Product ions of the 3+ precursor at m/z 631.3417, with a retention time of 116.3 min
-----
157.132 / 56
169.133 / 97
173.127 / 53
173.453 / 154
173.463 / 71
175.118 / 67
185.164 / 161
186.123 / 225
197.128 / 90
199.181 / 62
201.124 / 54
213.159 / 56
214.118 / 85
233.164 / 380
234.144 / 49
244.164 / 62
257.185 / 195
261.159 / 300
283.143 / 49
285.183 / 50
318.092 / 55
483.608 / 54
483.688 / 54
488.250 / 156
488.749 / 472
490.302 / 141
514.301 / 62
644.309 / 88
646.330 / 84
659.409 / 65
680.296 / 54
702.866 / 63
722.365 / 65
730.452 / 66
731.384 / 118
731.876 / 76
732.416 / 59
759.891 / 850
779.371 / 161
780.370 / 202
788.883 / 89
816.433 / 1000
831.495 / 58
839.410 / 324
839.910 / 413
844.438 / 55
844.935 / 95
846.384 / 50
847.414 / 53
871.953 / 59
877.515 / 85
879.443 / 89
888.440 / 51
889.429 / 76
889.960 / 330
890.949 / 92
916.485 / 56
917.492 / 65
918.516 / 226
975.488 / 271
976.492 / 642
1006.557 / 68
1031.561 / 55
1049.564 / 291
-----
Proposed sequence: IFIGGLADRLIESGESSK
Est. probability: 90%
Molecular formula: C83H138N22O28
Theoretical neutral mass: 1891.0051 Da
Precursor error: -1.0 ppm
Bond coverage: 7 of 17
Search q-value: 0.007
From protein: Fructuronate reductase (ABID13_001626, A0AA41FJA2)
Location: 50-67
Marked peaks:
a2: 233.16
y2: 234.14
b2: 261.16
y12^2: 646.33
y13^2: 702.87
y14-H2O^2: 722.37
y14^2: 731.38
y15^2: 759.89
y16^2: 816.43
y17^2: 889.96

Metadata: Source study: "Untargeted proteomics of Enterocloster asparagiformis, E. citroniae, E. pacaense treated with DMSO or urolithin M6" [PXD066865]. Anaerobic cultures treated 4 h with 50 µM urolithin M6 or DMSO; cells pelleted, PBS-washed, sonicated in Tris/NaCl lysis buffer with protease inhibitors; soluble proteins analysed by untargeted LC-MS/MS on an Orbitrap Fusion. Recorded for this sample: material: cell lysate; treatment: vehicle (DMSO); time: 4 h. Digest: trypsin. MS/MS acquired on Orbitrap Fusion.